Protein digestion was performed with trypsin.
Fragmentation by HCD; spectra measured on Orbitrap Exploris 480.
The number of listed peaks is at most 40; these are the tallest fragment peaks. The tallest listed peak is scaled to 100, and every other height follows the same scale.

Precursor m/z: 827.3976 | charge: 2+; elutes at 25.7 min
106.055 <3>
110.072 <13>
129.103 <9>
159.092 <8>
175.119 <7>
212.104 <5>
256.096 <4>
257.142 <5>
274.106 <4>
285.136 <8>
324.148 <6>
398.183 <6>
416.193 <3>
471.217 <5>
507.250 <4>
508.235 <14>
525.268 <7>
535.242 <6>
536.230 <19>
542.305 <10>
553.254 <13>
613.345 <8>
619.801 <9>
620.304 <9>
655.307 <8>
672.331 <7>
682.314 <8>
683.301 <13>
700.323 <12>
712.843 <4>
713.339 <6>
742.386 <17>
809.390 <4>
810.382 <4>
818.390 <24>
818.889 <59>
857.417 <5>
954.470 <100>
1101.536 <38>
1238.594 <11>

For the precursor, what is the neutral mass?
1652.781 Da, where the mass equals 2 times (m/z − 1.00728).

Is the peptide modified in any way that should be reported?
The answer is no.

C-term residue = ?
R, arginine.

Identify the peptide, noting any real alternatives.
1. QTWHFPDEAPAAQR [confident, 99%]

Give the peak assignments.
175.119 = y1, 542.305 = y5, 613.345 = y6, 742.386 = y7, 857.417 = y8, 954.470 = y9, 1101.536 = y10, 1238.594 = y11, 619.801 = y11²⁺, 712.843 = y12²⁺, 416.193 = b3, 553.254 = b4, 700.323 = b5, 212.104 = b2-H2O, 398.183 = b3-H2O, 535.242 = b4-H2O, 536.230 = b4-NH3, 682.314 = b5-H2O, 683.301 = b5-NH3, 672.331 = a5, 818.390 = parent-H2O²⁺, 818.889 = parent-NH3²⁺, 257.142 = int(HF-CO), 285.136 = int(HF), 324.148 = int(WH), 471.217 = int(WHF), 110.072 = imm. H, 159.092 = imm. W, 620.304 = y11²⁺ isotope, 713.339 = y12²⁺ isotope

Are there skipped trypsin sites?
It has none.

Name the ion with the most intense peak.
The peak at m/z 954.470 is y9: the last 9 residues (PDEAPAAQR), charge 1+.

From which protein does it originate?
L-lactate permease (C3Y92_09490, A0A4V0YQT7, Solidesulfovibrio carbinolicus), residues 272 to 285.

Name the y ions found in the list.
y1, y5, y6, y7, y8, y9, y10, y11 and y12.